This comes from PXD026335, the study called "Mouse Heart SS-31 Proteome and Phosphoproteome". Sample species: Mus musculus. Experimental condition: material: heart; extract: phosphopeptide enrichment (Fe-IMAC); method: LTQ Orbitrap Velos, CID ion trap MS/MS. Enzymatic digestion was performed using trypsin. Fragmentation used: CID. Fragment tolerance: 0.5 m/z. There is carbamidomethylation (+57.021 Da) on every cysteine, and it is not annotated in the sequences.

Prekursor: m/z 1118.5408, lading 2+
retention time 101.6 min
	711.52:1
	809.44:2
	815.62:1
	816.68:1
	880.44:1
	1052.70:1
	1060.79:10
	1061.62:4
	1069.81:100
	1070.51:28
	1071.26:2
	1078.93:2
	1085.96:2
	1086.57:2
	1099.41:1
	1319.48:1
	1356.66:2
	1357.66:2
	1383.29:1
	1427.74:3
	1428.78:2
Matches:
1. RDS[Phospho]KLEAPAEEDVWEILR	toss-up
Peak identities: b6-98 = 711.52; b6 = 809.44; b7 = 880.44; p-98(2+) = 1069.81; y11 = 1356.66; y11 13C = 1357.66; y12 = 1427.74; y12 13C = 1428.78